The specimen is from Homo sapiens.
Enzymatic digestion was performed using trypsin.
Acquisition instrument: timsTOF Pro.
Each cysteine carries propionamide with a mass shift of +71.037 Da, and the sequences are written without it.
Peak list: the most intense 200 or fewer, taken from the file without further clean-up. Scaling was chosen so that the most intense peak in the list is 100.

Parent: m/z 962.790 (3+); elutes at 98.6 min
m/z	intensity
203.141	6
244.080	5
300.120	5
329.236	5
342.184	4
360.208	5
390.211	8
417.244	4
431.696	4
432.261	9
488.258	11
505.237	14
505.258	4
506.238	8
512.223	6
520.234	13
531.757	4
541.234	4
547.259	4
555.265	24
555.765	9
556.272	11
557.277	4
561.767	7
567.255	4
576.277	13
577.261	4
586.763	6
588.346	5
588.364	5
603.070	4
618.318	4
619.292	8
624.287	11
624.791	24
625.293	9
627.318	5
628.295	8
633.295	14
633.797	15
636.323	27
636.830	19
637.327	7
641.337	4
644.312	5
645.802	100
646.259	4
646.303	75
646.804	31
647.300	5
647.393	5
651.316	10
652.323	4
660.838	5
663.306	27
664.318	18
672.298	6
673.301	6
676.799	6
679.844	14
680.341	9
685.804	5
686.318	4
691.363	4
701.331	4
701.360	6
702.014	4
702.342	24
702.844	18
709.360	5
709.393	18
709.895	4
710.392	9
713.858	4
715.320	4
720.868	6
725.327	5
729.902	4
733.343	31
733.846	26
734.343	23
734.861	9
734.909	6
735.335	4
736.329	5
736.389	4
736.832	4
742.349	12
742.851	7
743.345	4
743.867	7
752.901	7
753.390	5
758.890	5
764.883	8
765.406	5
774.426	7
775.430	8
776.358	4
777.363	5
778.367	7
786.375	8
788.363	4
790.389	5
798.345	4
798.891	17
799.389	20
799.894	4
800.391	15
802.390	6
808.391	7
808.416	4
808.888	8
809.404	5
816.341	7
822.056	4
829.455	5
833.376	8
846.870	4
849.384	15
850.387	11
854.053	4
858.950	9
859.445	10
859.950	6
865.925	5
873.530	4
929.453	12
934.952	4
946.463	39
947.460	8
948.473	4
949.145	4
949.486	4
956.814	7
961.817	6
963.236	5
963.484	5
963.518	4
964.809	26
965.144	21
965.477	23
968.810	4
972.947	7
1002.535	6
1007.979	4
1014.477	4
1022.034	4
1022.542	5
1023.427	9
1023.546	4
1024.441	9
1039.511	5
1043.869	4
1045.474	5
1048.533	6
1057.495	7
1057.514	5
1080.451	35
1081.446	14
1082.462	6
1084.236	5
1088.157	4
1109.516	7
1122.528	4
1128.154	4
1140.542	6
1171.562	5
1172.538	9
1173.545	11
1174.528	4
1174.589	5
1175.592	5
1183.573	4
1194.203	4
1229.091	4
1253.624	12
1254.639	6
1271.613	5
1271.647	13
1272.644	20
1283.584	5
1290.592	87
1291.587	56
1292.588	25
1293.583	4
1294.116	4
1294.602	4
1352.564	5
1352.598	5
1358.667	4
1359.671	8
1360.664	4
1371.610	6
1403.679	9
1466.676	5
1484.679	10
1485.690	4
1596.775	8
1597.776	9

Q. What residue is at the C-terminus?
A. Arginine, symbol R.

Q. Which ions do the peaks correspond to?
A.
- 390.211: y3
- 505.237: y4
- 576.277: y5
- 663.306: y6
- 849.384: y7
- 1023.427: y8
- 512.223: y8^2+
- 1080.451: y9
- 1290.592: y11
- 645.802: y11^2+
- 1403.679: y12
- 702.342: y12^2+
- 758.890: y13^2+
- 802.390: y14^2+
- 776.358: b7
- 833.376: b8
- 946.463: b9
- 1109.516: b10
- 1283.584: b11
- 1596.775: b14
- 672.298: b6-NH3
- 816.341: b8-NH3
- 929.453: b9-NH3
- 1352.598: b12-H2O
- 1466.676: b13-NH3
- 488.258: int. CSLL
- 628.295: int. PLGCW
- 715.320: int. PLGCWS
- 506.238: y4 isotope
- 646.303: y11^2+ isotope
- 646.804: y11^2+ 2nd isotope
- 647.300: y11^2+ 3rd isotope
- 702.844: y12^2+ isotope
- 850.387: y7 isotope
- 947.460: b9 isotope
- 1081.446: y9 isotope
- 1291.587: y11 isotope
- 1292.588: y11 2nd isotope
- 1293.583: y11 3rd isotope
- 1597.776: b14 isotope

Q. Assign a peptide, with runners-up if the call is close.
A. QLGENFSGIYCSLLPLGCWSADSQR (99%)